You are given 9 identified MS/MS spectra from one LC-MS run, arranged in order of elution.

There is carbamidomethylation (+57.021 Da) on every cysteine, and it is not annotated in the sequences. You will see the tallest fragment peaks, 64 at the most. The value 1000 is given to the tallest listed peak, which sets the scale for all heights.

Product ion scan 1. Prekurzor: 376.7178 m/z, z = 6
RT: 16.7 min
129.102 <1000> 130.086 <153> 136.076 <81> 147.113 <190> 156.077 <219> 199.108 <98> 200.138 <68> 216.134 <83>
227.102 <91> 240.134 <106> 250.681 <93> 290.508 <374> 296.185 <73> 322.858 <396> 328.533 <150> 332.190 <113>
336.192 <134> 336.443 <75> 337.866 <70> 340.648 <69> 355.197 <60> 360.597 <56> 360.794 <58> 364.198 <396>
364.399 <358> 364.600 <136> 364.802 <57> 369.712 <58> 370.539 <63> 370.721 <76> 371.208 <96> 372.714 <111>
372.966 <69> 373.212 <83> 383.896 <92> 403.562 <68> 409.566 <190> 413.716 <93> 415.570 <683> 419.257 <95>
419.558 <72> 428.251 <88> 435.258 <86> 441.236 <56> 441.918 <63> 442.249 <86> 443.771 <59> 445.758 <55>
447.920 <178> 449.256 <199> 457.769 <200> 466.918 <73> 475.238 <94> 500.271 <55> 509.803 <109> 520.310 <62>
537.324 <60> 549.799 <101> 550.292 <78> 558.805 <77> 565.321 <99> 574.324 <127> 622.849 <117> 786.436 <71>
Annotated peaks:
147.113: y1 +K
419.257: y4 +GSK
520.310: y5 +T
445.758: y8^2 +KQN
509.803: y9^2 +K
574.324: y10^2 +E
622.849: y11^2 +P
415.570: y11^3
447.920: y12^3 +P
457.769: b8^2
337.866: b9^3 +P
129.102: y1-H2O
130.086: y1-NH3
565.321: y10-H2O^2
240.134: b2-H2O
449.256: b8-NH3^2
355.197: internal PEK
Putative IDs:
* KEESKKALPPEKKQNTGSKK	90%
Error: -0.6 ppm
Intensity explained: 40%
Measured neutral mass: 2254.263 Da

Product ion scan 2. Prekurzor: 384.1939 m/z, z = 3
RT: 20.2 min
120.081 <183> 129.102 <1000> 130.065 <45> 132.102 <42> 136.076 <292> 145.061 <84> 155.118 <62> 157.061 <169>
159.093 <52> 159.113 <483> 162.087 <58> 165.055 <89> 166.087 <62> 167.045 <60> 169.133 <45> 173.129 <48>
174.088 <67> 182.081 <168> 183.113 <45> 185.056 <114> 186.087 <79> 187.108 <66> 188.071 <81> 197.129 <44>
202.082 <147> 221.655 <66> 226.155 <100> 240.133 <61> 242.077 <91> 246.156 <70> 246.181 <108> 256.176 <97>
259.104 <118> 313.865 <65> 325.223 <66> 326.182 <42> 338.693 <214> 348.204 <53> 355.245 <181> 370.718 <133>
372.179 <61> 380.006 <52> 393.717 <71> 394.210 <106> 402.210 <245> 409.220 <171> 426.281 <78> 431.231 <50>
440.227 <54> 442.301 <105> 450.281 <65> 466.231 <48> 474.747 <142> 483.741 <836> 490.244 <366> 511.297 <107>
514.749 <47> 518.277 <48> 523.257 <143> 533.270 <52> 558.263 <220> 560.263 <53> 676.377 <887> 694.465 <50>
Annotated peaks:
166.087: y1 +F
450.281: y3 +RK
676.377: y5 +PE
338.693: y5^2
431.231: y7^2 +GQ
474.747: y8^2 +S
202.082: b2 +SN
393.717: y6-H2O^2
394.210: y6-NH3^2
466.231: y8-NH3^2
523.257: y9-NH3^2
185.056: b2-NH3
483.741: b9-H2O^2
174.088: a2
259.104: internal NSG
511.297: internal PERK
120.081: immonium F
Putative IDs:
* SNSGQPERKF at M+1	99%
Intensity explained: 37%
Measured neutral mass: 1149.560 Da (M+1 peak)

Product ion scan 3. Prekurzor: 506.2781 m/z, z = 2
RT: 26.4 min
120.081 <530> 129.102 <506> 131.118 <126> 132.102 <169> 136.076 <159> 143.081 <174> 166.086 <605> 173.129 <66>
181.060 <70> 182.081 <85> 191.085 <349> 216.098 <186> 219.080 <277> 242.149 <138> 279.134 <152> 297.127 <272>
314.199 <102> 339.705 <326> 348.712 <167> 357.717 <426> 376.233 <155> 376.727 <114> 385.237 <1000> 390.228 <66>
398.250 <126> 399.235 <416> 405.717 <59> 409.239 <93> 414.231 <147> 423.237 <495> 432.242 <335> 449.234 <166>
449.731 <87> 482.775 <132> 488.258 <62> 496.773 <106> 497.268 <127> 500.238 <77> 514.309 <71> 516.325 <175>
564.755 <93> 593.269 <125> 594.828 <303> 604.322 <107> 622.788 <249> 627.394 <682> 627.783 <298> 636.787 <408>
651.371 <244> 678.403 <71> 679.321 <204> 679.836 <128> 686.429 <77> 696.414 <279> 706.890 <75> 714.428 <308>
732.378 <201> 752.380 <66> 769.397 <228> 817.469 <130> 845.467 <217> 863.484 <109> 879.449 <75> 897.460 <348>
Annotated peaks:
166.086: y1 +F
297.127: y2 +M
769.397: y6
897.460: y7 +Q
449.234: y7^2
242.149: b2 +IQ
398.250: b3 +R
627.394: b5 +TK
314.199: b5^2
714.428: b6 +S
357.717: b6^2
845.467: b7 +M
423.237: b7^2
752.380: y6-NH3
879.449: y7-H2O
696.414: b6-H2O
348.712: b6-H2O^2
414.231: b7-H2O^2
686.429: a6
817.469: a7
496.773: prec-H2O^2
497.268: prec-NH3^2
191.085: internal SM-CO
219.080: internal SM
514.309: internal QRTK
120.081: immonium F
Putative IDs:
* IQRTKSMF at M+1	99%
Intensity explained: 47%
Measured neutral mass: 1010.542 Da (M+1 peak)

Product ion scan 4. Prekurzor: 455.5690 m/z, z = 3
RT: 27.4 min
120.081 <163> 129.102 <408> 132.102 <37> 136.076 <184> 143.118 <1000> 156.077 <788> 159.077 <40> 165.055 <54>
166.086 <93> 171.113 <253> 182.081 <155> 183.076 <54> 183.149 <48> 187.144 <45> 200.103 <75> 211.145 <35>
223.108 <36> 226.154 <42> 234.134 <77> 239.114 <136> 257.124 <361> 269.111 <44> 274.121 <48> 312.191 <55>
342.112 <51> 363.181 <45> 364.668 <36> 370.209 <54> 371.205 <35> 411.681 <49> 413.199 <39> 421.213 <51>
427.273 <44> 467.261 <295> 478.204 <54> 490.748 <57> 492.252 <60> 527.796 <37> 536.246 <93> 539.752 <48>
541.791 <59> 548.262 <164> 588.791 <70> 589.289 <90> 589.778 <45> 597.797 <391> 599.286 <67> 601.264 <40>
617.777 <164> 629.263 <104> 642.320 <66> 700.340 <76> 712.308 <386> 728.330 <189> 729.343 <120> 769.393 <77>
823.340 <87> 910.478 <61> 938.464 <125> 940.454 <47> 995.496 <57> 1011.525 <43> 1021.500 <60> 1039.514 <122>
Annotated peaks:
156.077: y1 +H
257.124: y2 +T
370.209: y3 +L
467.261: y4 +P
234.134: y4^2
490.748: y8^2
548.262: y9^2 +D
597.797: y10^2 +V
171.113: b2 +GL
769.393: b7
995.496: b9 +EP
239.114: y2-H2O
539.752: y9-NH3^2
588.791: y10-H2O^2
589.289: y10-NH3^2
143.118: a2
183.149: internal PL-CO
211.145: internal PL
312.191: internal PLT
371.205: internal VDR
Putative IDs:
* GLVDRNNEPLTH	99%
Error: +0.5 ppm
Intensity explained: 51%
Measured neutral mass: 1363.685 Da

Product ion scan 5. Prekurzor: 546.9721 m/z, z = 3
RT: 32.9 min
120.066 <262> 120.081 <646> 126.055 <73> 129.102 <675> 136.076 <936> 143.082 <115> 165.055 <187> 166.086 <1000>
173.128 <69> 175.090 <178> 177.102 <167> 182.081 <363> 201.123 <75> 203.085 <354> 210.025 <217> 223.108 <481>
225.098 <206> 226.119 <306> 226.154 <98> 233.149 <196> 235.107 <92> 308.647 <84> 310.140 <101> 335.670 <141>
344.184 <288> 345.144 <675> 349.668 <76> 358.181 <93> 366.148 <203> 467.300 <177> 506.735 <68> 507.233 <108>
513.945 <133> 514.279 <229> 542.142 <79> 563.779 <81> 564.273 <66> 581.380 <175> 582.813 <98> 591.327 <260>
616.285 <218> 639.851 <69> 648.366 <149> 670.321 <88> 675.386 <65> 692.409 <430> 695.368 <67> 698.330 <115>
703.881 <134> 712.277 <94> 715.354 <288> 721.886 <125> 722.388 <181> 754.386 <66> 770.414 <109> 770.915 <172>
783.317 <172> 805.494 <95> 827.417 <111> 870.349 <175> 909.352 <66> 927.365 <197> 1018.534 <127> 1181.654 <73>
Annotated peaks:
120.066: y1 +T
233.149: y2 +I
616.285: b5
308.647: b5^2
715.354: b6 +V
358.181: b6^2
1181.654: b10
591.327: b10^2
639.851: b11^2 +P
703.881: b12^2 +Q
344.184: y3-NH3
698.330: b6-NH3
349.668: b6-NH3^2
582.813: b10-NH3^2
695.368: b12-NH3^2
Putative IDs:
* MNKNQVPKLQPQIT	90%
Error: +1.3 ppm
Intensity explained: 18%
Measured neutral mass: 1637.894 Da

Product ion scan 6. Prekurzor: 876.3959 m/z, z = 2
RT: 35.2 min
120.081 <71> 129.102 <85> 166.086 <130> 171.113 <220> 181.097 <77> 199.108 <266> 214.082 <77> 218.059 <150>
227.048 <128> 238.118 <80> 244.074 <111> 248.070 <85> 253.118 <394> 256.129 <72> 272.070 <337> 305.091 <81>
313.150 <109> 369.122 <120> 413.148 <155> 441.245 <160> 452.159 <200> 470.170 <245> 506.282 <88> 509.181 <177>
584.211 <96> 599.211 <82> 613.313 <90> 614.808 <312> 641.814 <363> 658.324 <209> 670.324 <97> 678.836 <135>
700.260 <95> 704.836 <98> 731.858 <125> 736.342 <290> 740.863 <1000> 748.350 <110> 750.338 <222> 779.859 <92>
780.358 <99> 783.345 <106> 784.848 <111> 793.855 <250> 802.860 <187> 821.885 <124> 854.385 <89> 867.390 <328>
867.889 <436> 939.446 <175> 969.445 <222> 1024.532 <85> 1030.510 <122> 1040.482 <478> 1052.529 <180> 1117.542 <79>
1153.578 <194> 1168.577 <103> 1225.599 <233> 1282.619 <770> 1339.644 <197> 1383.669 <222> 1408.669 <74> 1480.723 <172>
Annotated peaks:
166.086: y1 +F
253.118: y2 +S
413.148: y3 +C
599.211: y5 +EG
700.260: y6 +T
969.445: y8 +RL
1040.482: y9 +A
1168.577: y10 +K
1225.599: y11 +G
1383.669: y13 +TG
1480.723: y14 +P
740.863: y14^2
272.070: b2 +CQ(-nh3)
369.122: b3 +P
470.170: b4 +T
584.211: b6 +GG
783.345: b8 +KA
939.446: b9 +R
1052.529: b10 +L
1153.578: b11 +T
1282.619: b12 +E
641.814: b12^2
1339.644: b13 +G
670.324: b13^2
750.338: b14^2 +C
793.855: b15^2 +S
731.858: y14-H2O^2
452.159: b4-H2O
509.181: b5-H2O
784.848: b15-H2O^2
244.074: a2
1024.532: a10
867.390: prec-H2O^2
867.889: prec-NH3^2
171.113: internal PT-CO
181.097: internal PT-H2O
199.108: internal PT
218.059: internal GC
238.118: internal PTG-H2O
248.070: internal CS
256.129: internal PTG
305.091: internal GCS
313.150: internal PTGG
441.245: internal PTGGK
120.081: immonium F
Putative IDs:
* CQ(-nh3)PTGGKARLTEGCSF	90%
Error: +0.3 ppm
Intensity explained: 79%
Measured neutral mass: 1750.777 Da

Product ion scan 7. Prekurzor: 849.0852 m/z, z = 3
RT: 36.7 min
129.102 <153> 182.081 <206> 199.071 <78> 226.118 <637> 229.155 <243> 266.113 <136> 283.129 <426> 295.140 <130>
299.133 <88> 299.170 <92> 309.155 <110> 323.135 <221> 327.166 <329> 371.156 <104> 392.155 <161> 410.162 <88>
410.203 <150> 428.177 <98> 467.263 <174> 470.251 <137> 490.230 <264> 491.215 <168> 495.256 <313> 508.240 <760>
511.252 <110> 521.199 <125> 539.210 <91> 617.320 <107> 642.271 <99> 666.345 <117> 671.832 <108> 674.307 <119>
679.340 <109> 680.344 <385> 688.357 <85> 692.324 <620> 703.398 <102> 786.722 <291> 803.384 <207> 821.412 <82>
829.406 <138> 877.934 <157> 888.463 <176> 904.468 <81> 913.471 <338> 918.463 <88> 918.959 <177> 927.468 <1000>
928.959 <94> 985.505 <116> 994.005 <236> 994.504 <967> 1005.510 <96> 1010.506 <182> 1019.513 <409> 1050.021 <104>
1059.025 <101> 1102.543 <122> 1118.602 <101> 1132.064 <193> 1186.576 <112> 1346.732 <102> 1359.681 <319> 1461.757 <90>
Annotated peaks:
182.081: y1 +Y
283.129: y2 +T
508.240: y4 +PQ
692.324: y6 +PS
1186.576: y12
470.251: b4
617.320: b5 +F
688.357: b6 +A
803.384: b7 +D
1359.681: b12
680.344: b12^2
829.406: b16^2
877.934: b17^2 +P
927.468: b18^2 +V
1019.513: b20^2 +PS
1132.064: b22^2 +PQ
490.230: y4-H2O
491.215: y4-NH3
671.832: b12-NH3^2
918.463: b18-H2O^2
918.959: b18-NH3^2
1010.506: b20-H2O^2
1059.025: b21-H2O^2
226.118: internal PQ
299.133: internal PSGG
309.155: internal PQT-H2O
327.166: internal PQT
410.203: internal PSPQ
495.256: internal PSGGPV
511.252: internal PSPQT
Putative IDs:
* KGFHFADSKQNVPSGGPVPSPQTY	90%
Error: -2.3 ppm
Intensity explained: 60%
Measured neutral mass: 2544.234 Da

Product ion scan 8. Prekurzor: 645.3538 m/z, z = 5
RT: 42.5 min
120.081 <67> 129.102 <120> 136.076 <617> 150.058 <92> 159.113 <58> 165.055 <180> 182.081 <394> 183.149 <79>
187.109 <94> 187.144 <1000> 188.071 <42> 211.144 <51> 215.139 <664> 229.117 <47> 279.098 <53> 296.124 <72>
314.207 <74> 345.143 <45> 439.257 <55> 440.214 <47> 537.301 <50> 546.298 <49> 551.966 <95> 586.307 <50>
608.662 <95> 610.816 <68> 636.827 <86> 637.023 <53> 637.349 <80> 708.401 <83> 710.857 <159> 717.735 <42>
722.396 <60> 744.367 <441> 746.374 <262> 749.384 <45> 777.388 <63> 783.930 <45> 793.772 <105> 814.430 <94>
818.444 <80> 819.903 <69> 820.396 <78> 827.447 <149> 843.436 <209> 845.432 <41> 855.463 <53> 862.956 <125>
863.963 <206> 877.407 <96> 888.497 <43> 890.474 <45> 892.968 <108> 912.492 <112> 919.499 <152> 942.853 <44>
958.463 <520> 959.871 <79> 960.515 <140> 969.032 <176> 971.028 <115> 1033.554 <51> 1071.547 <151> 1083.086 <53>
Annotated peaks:
182.081: y1 +Y
345.143: y2 +Y
744.367: y6
843.436: y7 +V
958.463: y8 +D
1071.547: y9 +I
855.463: y16^2
912.492: y17^2 +N
608.662: y17^3
215.139: b2 +TL
314.207: b3 +V
971.028: b19^2
717.735: b21^3 +PI
793.772: b23^3 +ID
959.871: b28^3
187.144: a2
159.113: internal VS-CO
183.149: internal PI-CO
187.109: internal VS
211.144: internal PI
229.117: internal ID
439.257: internal PIID
136.076: immonium Y
Putative IDs:
* TLVSEQTRVNAAKNKTGAAPIIDVVRSGYY at M+1	90%
Intensity explained: 58%
Measured neutral mass: 3221.733 Da (M+1 peak)

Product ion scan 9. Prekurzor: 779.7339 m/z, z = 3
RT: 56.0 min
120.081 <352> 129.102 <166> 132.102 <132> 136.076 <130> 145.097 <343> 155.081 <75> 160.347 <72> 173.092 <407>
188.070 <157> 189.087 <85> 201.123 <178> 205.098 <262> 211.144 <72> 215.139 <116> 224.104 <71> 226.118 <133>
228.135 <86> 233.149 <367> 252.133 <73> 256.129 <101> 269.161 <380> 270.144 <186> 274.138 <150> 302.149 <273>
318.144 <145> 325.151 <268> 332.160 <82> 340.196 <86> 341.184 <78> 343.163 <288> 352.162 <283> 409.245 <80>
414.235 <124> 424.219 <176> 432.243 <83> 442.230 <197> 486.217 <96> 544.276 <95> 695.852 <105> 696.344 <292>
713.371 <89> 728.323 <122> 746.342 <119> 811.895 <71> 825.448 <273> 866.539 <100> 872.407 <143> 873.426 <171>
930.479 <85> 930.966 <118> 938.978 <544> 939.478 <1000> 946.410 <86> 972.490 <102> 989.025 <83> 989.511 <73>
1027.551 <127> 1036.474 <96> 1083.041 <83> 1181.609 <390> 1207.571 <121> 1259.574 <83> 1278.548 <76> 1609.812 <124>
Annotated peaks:
132.102: y1 +L
269.161: y2 +H
340.196: y3 +A
872.407: y8
1181.609: y11 +PLV
938.978: y17^2
173.092: b2 +TA
274.138: b3 +T
155.081: b2-H2O
256.129: b3-H2O
343.163: b4-H2O
442.230: b5-H2O
145.097: a2
226.118: internal GPA
332.160: internal PSF
696.344: internal PSFINH
120.081: immonium F
939.478: y17^2 iso1
Putative IDs:
* TATSVPSFINHPLVCGPAFAHL at M+1	90%
Intensity explained: 46%
Measured neutral mass: 2336.180 Da (M+1 peak)

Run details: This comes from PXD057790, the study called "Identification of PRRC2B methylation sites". The sample originates from Homo sapiens. Protease: chymotrypsin. MS2 spectra: HCD, acquired on Q Exactive.